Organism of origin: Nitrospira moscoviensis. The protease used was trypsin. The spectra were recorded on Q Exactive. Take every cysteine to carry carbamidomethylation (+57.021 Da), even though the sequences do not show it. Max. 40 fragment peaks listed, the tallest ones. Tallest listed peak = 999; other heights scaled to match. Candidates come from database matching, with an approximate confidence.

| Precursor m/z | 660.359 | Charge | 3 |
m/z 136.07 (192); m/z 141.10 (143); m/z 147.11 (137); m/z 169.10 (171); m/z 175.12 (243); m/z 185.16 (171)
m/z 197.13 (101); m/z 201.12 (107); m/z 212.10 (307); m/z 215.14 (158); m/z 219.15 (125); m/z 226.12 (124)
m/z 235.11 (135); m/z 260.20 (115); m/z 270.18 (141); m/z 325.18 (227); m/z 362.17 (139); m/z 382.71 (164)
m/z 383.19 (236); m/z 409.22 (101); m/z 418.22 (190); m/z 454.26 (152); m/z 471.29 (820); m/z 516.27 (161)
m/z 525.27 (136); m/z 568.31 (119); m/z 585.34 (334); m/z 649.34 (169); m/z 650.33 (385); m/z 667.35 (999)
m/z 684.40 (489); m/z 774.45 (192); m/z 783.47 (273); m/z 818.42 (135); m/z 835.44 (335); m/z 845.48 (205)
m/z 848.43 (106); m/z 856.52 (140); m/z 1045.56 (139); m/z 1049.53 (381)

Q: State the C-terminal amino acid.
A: Lysine, i.e. K.

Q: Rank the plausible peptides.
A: QLRGPDPAVDFVVNPNLK - confident, 99%

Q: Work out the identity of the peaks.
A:
* 141.10 = int(PA-CO)
* 147.11 = y1+
* 169.10 = int(PA)
* 212.10 = int(NP)
* 260.20 = y2+
* 325.18 = int(PNL)
* 362.17 = int(VDF)
* 382.71 = b7++
* 383.19 = int(DPAV)
* 409.22 = b8-H2O++
* 418.22 = b8++
* 454.26 = y4-NH3+
* 471.29 = y4+
* 516.27 = b10-H2O++
* 525.27 = b10++
* 568.31 = y5-NH3+
* 585.34 = y5+
* 649.34 = b6-H2O+
* 650.33 = b6-NH3+
* 667.35 = b6+
* 684.40 = y6+
* 783.47 = y7+
* 818.42 = b8-NH3+
* 835.44 = b8+
* 1045.56 = y9+
* 1049.53 = b10+

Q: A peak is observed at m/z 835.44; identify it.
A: Identity of m/z 835.44: b8+ - the first 8 residues (QLRGPDPA), charge 1+.

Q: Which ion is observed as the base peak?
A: The peak at m/z 667.35 is the ion b6+, which here means the first 6 residues (QLRGPD), charge 1+.